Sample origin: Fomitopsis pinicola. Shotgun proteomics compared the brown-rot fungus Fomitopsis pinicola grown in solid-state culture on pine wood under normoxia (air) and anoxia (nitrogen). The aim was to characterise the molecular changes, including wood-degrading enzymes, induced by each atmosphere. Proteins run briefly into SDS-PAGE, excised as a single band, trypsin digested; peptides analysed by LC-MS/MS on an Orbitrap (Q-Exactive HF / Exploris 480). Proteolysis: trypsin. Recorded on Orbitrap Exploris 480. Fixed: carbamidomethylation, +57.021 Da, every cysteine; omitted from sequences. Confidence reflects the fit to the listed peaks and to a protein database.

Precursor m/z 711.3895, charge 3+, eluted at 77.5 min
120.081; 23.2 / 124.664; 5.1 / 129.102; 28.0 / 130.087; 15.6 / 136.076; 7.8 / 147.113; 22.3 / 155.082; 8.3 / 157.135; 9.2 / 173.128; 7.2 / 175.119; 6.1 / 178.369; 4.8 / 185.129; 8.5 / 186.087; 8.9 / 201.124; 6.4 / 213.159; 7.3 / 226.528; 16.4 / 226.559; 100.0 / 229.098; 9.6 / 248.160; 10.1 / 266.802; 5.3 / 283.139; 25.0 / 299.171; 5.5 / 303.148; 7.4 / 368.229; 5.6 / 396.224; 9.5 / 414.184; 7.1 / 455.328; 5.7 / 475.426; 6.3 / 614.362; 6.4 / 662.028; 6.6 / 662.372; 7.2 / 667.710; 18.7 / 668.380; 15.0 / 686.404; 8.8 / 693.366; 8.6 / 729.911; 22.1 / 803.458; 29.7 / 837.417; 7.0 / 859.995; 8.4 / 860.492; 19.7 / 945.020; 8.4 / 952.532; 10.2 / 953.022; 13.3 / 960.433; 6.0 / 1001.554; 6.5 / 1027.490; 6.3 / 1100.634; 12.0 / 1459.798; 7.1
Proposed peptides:
  MPGQLFSGTLGLLRPSSAATK (confidence 90%)
Chemical formula: C94H158N26O28S
Calculated mass: 2131.1460 Da
Error: +0.3 ppm
Explained intensity: 44%
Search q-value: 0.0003
Residues the ladder does not order: G3-Q4, G8-L10, G11-A19
Matched peaks:
120.081; 23.2 [Imm-F] / 124.664; 5.1 [unknown] / 129.102; 28.0 [y1-18] / 130.087; 15.6 [y1-17] / 136.076; 7.8 [unknown] / 147.113; 22.3 [y1] / 155.082; 8.3 [unknown] / 157.135; 9.2 [unknown] / 173.128; 7.2 [unknown] / 175.119; 6.1 [unknown] / 178.369; 4.8 [unknown] / 185.129; 8.5 [unknown] / 186.087; 8.9 [unknown] / 201.124; 6.4 [unknown] / 213.159; 7.3 [unknown] / 226.528; 16.4 [unknown] / 226.559; 100.0 [unknown] / 229.098; 9.6 [b2] / 248.160; 10.1 [y2] / 266.802; 5.3 [unknown] / 283.139; 25.0 [internal PGQ] / 299.171; 5.5 [internal GQL] / 303.148; 7.4 [unknown] / 368.229; 5.6 [unknown] / 396.224; 9.5 [internal PGQL] / 414.184; 7.1 [b4] / 455.328; 5.7 [unknown] / 475.426; 6.3 [unknown] / 614.362; 6.4 [unknown] / 662.028; 6.6 [unknown] / 662.372; 7.2 [unknown] / 667.710; 18.7 [y20^3+] / 668.380; 15.0 [unknown] / 686.404; 8.8 [y14^2+] / 693.366; 8.6 [unknown] / 729.911; 22.1 [y15^2+] / 803.458; 29.7 [y16^2+] / 837.417; 7.0 [unknown] / 859.995; 8.4 [y17^2+] / 860.492; 19.7 [unknown] / 945.020; 8.4 [unknown] / 952.532; 10.2 [y19^2+] / 953.022; 13.3 [unknown] / 960.433; 6.0 [unknown] / 1001.554; 6.5 [unknown] / 1027.490; 6.3 [unknown] / 1100.634; 12.0 [y11] / 1459.798; 7.1 [unknown]